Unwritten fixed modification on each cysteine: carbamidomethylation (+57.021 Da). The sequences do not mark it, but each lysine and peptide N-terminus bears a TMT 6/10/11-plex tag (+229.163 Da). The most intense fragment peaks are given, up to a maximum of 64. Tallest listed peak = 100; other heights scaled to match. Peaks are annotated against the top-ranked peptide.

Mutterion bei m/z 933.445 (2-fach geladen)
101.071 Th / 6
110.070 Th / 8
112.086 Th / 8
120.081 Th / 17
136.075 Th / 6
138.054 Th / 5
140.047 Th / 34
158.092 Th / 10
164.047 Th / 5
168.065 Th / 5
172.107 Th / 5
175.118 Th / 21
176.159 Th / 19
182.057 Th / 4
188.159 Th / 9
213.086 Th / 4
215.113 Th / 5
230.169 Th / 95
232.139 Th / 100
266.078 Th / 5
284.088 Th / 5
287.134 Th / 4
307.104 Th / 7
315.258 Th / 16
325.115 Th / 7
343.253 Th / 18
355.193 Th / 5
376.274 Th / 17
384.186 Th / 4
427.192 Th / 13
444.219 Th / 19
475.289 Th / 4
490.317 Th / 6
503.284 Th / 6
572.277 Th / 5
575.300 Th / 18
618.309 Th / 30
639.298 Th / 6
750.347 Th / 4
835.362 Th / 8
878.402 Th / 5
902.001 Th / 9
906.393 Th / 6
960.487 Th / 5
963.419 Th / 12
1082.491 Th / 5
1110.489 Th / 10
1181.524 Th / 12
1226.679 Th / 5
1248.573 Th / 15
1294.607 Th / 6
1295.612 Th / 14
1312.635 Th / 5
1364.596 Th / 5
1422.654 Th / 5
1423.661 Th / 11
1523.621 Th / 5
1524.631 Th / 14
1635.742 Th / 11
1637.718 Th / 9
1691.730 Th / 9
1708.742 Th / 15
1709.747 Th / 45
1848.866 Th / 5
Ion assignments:
m/z 232.139: y2
m/z 230.169: intact tag
m/z 618.309: b3
m/z 175.118: y1
m/z 444.219: y4
m/z 343.253: b1
m/z 120.081: immonium F
m/z 315.258: a1
m/z 1248.573: y12
m/z 427.192: y4-NH3
m/z 963.419: b7
m/z 1181.524: b9
m/z 1110.489: b8
m/z 158.092: y1-NH3
m/z 112.086: immonium R-NH3
m/z 835.362: b5
m/z 906.393: b6
m/z 1294.607: b10
m/z 101.071: immonium Q
m/z 503.284: b2
m/z 215.113: y2-NH3
m/z 572.277: y5
m/z 960.487: y9
m/z 1422.654: b11
m/z 1082.491: a8
m/z 1523.621: y14
m/z 878.402: a6
m/z 213.086: internal-PD
m/z 475.289: a2
Peptide: LCDCGAGFALQPDGR
Certainty: 99%
Molecular formula: C75[13C]4H125N22[15N]O25S2
Bond coverage: 12 of 14
Protein match: EGF-like domain-containing protein (NEMVEDRAFT_v1g22881, A7SBY9)
Protein's organism: Nematostella vectensis
Precursor neutral mass: 1864.875 Da
Peptide ends: one end was not made by the enzyme
Order taken from the database: C4-G5, P12-D13

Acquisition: This one is from Nematostella vectensis. Conditions of this sample: material: decellularized mesoglea (extracellular matrix). Proteolytic enzyme: trypsin. Instrument: Q Exactive.